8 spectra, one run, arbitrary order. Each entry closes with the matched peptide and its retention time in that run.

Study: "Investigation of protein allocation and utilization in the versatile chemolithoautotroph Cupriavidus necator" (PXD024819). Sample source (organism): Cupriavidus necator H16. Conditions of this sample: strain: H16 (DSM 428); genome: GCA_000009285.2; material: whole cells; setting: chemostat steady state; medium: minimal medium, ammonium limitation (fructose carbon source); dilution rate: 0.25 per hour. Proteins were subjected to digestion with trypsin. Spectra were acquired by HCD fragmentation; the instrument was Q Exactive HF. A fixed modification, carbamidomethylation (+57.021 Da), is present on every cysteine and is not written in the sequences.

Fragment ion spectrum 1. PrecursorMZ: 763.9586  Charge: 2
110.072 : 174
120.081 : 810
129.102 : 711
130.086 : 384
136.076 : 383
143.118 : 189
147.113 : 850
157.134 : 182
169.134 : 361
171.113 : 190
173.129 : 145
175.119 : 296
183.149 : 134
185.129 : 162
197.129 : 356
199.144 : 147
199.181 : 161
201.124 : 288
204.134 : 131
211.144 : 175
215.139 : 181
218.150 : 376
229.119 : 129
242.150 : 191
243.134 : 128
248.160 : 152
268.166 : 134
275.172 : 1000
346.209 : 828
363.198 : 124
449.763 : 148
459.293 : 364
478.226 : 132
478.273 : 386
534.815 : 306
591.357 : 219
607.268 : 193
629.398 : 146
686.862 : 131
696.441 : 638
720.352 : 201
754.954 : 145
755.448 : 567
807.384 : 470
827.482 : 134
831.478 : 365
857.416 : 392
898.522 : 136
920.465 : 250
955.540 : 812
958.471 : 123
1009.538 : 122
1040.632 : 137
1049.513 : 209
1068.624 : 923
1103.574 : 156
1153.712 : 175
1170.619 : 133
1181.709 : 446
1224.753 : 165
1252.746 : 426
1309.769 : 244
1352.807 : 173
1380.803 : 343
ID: RVLVLDMAGLLAGAK (0.99)
Interpreted peaks: 275.172 -> y3 | 1068.624 -> b10 | 147.113 -> y1 | 346.209 -> y4 | 955.540 -> b9 | 129.102 -> y1-H2O | 696.441 -> b6 | 755.448 -> prec-NH3++ | 1181.709 -> b11 | 1252.746 -> b12 | 478.273 -> b9++ | 130.086 -> y1-NH3 | 218.150 -> y2 | 831.478 -> y9 | 459.293 -> y5 | 1380.803 -> b14 | 534.815 -> b10++ | 201.124 -> y2-NH3 | 1309.769 -> b13 | 591.357 -> b11++ | 242.150 -> internal AGL | 171.113 -> internal GL | 143.118 -> internal GL-CO | 157.134 -> internal LA-CO | 1153.712 -> a11 | 1352.807 -> y14-H2O | 1224.753 -> a12 | 185.129 -> internal LA | 449.763 -> b8++ | 629.398 -> y7 | 754.954 -> prec-H2O++ | 1040.632 -> a10 | 898.522 -> b8 | 827.482 -> b7 | 229.119 -> internal LD
RT: 56.9 min

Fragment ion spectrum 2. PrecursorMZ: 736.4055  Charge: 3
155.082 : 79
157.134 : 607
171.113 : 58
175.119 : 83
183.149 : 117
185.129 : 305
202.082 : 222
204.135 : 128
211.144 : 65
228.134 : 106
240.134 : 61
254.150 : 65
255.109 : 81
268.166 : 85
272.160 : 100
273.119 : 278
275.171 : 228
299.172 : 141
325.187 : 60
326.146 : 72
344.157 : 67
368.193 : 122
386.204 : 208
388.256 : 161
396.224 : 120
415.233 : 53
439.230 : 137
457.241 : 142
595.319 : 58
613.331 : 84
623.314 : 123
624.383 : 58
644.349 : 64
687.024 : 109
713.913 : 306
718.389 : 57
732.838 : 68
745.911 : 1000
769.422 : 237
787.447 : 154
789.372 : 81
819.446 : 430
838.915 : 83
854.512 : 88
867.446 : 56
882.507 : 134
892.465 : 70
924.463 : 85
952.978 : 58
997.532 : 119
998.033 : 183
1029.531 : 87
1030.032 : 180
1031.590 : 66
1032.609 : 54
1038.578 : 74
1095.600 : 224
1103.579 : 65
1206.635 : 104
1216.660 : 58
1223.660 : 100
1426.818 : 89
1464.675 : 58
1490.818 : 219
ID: AINSAIFPGIQGGPLM(ox)HVIAGK (0.99)
Interpreted peaks: 745.911 -> y15++ | 157.134 -> a2 | 819.446 -> y16++ | 713.913 -> y15-CH4SO++ | 185.129 -> b2 | 273.119 -> internal NSA | 275.171 -> y3 | 1095.600 -> y11 | 202.082 -> internal NS | 1490.818 -> y15 | 386.204 -> b4 | 388.256 -> y4 | 787.447 -> y16-CH4SO++ | 457.241 -> b5 | 299.172 -> b3 | 439.230 -> b5-H2O | 204.135 -> y2 | 368.193 -> b4-H2O | 396.224 -> internal PGIQ | 183.149 -> internal PL-CO | 228.134 -> internal IN | 1206.635 -> y12-NH3 | 1223.660 -> y12 | 272.160 -> internal SAI | 1426.818 -> y15-CH4SO | 268.166 -> internal PGI | 255.109 -> internal NSA-H2O | 155.082 -> internal PG | 1038.578 -> y10 | 254.150 -> internal SAI-H2O | 211.144 -> internal PL | 325.187 -> internal GGPL | 624.383 -> y6 | 171.113 -> internal GI | 415.233 -> internal IFPG
RT: 52.7 min

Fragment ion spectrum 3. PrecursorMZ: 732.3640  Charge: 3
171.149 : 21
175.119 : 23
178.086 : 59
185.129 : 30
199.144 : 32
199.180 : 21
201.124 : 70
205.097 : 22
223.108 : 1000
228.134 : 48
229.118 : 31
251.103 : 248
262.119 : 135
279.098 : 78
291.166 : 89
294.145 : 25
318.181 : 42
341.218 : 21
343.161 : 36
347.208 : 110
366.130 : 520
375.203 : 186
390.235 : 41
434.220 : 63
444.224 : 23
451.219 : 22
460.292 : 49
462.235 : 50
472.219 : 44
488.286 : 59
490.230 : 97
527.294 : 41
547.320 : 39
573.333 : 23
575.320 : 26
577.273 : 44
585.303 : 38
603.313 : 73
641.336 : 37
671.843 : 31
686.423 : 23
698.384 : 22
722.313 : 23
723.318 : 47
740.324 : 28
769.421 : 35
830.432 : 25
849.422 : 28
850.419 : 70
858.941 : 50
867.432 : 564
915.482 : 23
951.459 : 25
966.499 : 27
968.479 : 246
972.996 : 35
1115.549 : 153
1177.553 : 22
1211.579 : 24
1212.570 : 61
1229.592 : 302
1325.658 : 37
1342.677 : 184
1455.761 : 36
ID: SYDLGGFIINFTPENHVGSK (0.99)
Interpreted peaks: 223.108 -> a2 | 867.432 -> y8 | 366.130 -> b3 | 1229.592 -> y11 | 251.103 -> b2 | 968.479 -> y9 | 375.203 -> internal INF | 1342.677 -> y12 | 1115.549 -> y10 | 262.119 -> internal NF | 291.166 -> y3 | 279.098 -> internal YD | 201.124 -> internal DL-CO | 434.220 -> y8++ | 1212.570 -> y11-NH3 | 488.286 -> internal FIIN | 858.941 -> y16++ | 228.134 -> internal IN | 577.273 -> internal PENHV | 318.181 -> internal GFI | 390.235 -> y4 | 527.294 -> y5 | 1325.658 -> y12-NH3 | 641.336 -> y6 | 1455.761 -> y13 | 343.161 -> internal DLGG | 972.996 -> y18++ | 229.118 -> internal DL | 671.843 -> y12++ | 849.422 -> y8-H2O | 740.324 -> b7 | 966.499 -> b9 | 951.459 -> y9-NH3 | 830.432 -> y15++ | 1211.579 -> y11-H2O | 722.313 -> b7-H2O | 915.482 -> y17++ | 205.097 -> internal GF | 341.218 -> internal IIN
RT: 56.5 min

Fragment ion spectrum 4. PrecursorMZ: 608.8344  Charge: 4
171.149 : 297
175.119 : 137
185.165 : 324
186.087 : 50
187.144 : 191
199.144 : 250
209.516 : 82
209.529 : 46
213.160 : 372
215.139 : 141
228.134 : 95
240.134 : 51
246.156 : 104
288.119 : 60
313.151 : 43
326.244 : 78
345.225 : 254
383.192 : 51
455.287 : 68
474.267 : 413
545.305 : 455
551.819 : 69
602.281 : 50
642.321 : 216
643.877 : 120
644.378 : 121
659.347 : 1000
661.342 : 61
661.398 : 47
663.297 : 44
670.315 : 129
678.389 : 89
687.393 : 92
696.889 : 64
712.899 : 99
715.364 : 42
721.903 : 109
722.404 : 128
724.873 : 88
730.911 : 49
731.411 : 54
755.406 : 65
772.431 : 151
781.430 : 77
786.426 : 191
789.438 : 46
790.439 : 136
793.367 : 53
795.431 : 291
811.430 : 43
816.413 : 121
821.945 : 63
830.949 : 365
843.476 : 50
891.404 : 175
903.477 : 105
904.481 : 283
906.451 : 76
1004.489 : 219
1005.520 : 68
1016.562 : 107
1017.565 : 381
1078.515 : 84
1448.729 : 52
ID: IVLEKPLGHDLASSEAINAEVAR (0.99)
Interpreted peaks: 659.347 -> y6 | 545.305 -> y5 | 474.267 -> y4 | 213.160 -> b2 | 830.949 -> b16++ | 185.165 -> a2 | 795.431 -> b15++ | 345.225 -> y3 | 642.321 -> y6-NH3 | 786.426 -> b15-H2O++ | 772.431 -> y7 | 175.119 -> y1 | 722.404 -> b14-H2O++ isotope | 644.378 -> b12++ isotope | 643.877 -> b12++ | 721.903 -> b14-H2O++ | 246.156 -> y2 | 228.134 -> internal IN | 687.393 -> b13++ | 678.389 -> b13-H2O++ | 326.244 -> b3 | 551.819 -> b10++ | 455.287 -> b4 | 755.406 -> y7-NH3 | 821.945 -> b16-H2O++ | 731.411 -> b14++ isotope | 843.476 -> y8 | 186.087 -> internal NA | 730.911 -> b14++
Likely co-fragmented peptide: EGTITLYEYK, charge 2, m/z 608.81; its peaks: 288.119 -> b3 | 602.281 -> y4 | 715.364 -> y5 | 816.413 -> y6
RT: 38.3 min

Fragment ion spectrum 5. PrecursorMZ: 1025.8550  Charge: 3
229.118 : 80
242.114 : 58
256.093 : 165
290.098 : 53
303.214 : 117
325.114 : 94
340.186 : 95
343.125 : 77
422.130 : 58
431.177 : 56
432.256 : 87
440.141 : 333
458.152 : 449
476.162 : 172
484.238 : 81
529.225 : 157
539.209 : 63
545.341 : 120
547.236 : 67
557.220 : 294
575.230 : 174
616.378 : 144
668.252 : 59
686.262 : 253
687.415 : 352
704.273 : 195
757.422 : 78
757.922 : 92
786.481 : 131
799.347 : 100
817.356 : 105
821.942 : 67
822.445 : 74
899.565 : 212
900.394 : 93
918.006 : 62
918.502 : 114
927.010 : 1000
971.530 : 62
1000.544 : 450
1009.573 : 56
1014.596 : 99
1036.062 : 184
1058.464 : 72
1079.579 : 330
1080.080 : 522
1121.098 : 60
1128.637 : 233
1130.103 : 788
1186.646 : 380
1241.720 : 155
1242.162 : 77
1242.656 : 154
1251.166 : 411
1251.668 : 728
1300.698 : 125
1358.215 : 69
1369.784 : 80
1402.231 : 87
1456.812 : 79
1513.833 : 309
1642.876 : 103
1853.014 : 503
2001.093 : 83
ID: EGSSDVEITSAFPLEGSQLNDLVAALERK (0.99)
Interpreted peaks: 927.010 -> y17++ | 1130.103 -> y21++ | 1251.668 -> y23++ isotope | 1080.080 -> y20++ isotope | 1853.014 -> y17 | 1000.544 -> y18++ | 458.152 -> b5-H2O | 1251.166 -> y23++ | 1186.646 -> y22++ | 687.415 -> y6 | 1079.579 -> y20++ | 1513.833 -> y14 | 557.220 -> b6-H2O | 686.262 -> b7-H2O | 1128.637 -> y10 | 899.565 -> y8 | 704.273 -> b7 | 1036.062 -> y19++ | 575.230 -> b6 | 476.162 -> b5 | 256.093 -> b3-H2O | 1241.720 -> y11 | 1242.656 -> y23-NH3++ | 616.378 -> y5 | 786.481 -> y7 | 1300.698 -> y24++ | 545.341 -> y4 | 303.214 -> y2 | 918.502 -> y17-NH3++ | 817.356 -> b8 | 1642.876 -> y15 | 799.347 -> b8-H2O | 1014.596 -> y9 | 340.186 -> internal PLE | 900.394 -> b9-H2O | 757.922 -> y14++ isotope | 432.256 -> y3 | 484.238 -> internal PLEGS | 1369.784 -> y12 | 229.118 -> internal VE | 1456.812 -> y13 | 757.422 -> y14++ | 343.125 -> b4-H2O | 1242.162 -> y23-H2O++ | 822.445 -> y15++ isotope | 1058.464 -> b11-H2O | 1358.215 -> y25++ | 547.236 -> a6 | 821.942 -> y15++ | 918.006 -> y17-H2O++ | 1121.098 -> y21-H2O++ | 431.177 -> internal SDVE | 290.098 -> internal SSD
RT: 67.0 min

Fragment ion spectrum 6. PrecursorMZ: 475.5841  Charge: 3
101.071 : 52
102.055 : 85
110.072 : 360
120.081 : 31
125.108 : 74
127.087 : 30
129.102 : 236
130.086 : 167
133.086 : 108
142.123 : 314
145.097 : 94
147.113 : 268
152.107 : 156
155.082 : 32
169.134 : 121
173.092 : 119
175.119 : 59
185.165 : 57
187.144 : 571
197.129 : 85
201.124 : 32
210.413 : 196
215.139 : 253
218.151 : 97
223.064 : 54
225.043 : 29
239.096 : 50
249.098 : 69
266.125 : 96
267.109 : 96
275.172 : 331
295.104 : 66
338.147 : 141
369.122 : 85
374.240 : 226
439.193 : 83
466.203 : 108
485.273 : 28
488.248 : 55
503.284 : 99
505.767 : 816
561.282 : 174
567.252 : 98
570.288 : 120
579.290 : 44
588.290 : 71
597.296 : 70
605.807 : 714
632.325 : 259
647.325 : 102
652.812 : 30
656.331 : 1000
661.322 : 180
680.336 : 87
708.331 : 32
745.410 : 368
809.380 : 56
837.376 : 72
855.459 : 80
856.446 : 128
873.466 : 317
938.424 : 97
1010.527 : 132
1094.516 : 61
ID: LTAEHQIEEVGAK (0.99)
Interpreted peaks: 656.331 -> y12++ | 505.767 -> y9++ | 605.807 -> y11++ | 187.144 -> a2 | 745.410 -> y7 | 110.072 -> immonium H | 275.172 -> y3 | 873.466 -> y8 | 147.113 -> y1 | 632.325 -> y6 | 215.139 -> b2 | 129.102 -> y1-H2O | 374.240 -> y4 | 561.282 -> y10-H2O++ | 130.086 -> y1-NH3 | 338.147 -> internal AEH | 1010.527 -> y9 | 856.446 -> y8-NH3 | 570.288 -> y10++ | 173.092 -> internal TA | 466.203 -> internal AEHQ | 647.325 -> y12-H2O++ | 503.284 -> y5 | 218.151 -> y2 | 267.109 -> internal EH | 266.125 -> internal HQ | 145.097 -> internal TA-CO | 680.336 -> b6 | 102.055 -> immonium E | 197.129 -> b2-H2O | 439.193 -> internal TAEH | 855.459 -> y8-H2O | 597.296 -> y11-NH3++ | 249.098 -> internal EH-H2O | 101.071 -> immonium Q | 201.124 -> y2-NH3 | 155.082 -> internal TA-H2O | 485.273 -> y5-H2O
RT: 23.1 min

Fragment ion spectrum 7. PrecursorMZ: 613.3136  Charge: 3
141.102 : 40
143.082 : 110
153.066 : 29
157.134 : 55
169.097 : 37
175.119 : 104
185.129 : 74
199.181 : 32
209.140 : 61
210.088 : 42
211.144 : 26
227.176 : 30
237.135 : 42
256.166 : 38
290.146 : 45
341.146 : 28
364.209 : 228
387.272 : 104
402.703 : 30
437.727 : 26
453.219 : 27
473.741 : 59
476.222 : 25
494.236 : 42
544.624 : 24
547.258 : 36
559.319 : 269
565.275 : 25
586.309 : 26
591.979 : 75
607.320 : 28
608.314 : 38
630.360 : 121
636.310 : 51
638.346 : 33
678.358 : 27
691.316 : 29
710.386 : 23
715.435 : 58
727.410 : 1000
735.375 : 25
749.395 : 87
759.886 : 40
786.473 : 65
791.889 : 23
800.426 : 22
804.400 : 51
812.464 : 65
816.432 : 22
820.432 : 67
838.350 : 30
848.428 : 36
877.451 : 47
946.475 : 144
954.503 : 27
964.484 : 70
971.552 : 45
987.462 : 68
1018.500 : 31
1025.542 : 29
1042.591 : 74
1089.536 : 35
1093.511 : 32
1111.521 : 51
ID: AALDQHLAGSM(ox)PAGDLVR (0.99)
Interpreted peaks: 727.410 -> y7 | 559.319 -> y5 | 364.209 -> y7++ | 946.475 -> b10-H2O | 630.360 -> y6 | 143.082 -> b2 | 175.119 -> y1 | 387.272 -> y3 | 749.395 -> b7 | 591.979 -> prec-CH4SO+++ | 964.484 -> b10 | 820.432 -> b8 | 473.741 -> b10-H2O++ | 1111.521 -> b11 | 636.310 -> b6 | 877.451 -> b9 | 494.236 -> internal LDQH | 141.102 -> internal PA-CO | 759.886 -> y15-CH4SO++ | 608.314 -> a6 | 256.166 -> b3 | 169.097 -> internal PA | 848.428 -> y16++ | 547.258 -> b11-H2O++ | 1089.536 -> y11 | 1093.511 -> b11-H2O | 1018.500 -> y10 | 1025.542 -> y11-CH4SO | 341.146 -> internal PAGD | 954.503 -> y10-CH4SO | 437.727 -> y8++ | 791.889 -> y15++ | 710.386 -> y7-NH3 | 816.432 -> y16-CH4SO++
Likely co-fragmented peptide: IAAGQAGVIAEVK, charge 2, m/z 613.86; its peaks: 185.129 -> b2 | 715.435 -> y7 | 786.473 -> y8 | 971.552 -> y10 | 1042.591 -> y11
RT: 33.0 min

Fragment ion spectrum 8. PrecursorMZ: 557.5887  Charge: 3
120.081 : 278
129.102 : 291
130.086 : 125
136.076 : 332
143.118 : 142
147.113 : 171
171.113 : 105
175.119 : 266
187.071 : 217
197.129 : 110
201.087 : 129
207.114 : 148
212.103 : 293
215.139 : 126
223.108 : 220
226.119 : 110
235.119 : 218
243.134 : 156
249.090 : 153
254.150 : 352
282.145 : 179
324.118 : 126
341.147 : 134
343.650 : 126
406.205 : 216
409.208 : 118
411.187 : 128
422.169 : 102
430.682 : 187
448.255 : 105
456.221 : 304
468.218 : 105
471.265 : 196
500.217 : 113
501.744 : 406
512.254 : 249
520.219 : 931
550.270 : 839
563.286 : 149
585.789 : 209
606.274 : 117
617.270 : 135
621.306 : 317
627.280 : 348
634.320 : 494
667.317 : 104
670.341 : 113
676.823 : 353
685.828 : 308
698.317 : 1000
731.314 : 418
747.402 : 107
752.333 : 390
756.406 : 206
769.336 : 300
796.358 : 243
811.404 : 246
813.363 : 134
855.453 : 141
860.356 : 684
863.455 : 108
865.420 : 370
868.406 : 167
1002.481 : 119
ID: RM(ox)TDPNEIADFM(ox)AK (0.99)
Interpreted peaks: 698.317 -> y6 | 520.219 -> b4 | 860.356 -> b7 | 634.320 -> y6-CH4SO | 731.314 -> b6 | 627.280 -> y5 | 456.221 -> b4-CH4SO | 129.102 -> y1-H2O | 120.081 -> immonium F | 512.254 -> y4 | 811.404 -> y7 | 796.358 -> b7-CH4SO | 406.205 -> y7++ | 430.682 -> b7++ | 147.113 -> y1 | 563.286 -> y5-CH4SO | 617.270 -> b5 | 341.147 -> y6-NH3++ | 130.086 -> y1-NH3 | 747.402 -> y7-CH4SO | 448.255 -> y4-CH4SO | 667.317 -> b6-CH4SO | 422.169 -> b7-NH3++
RT: 29.3 min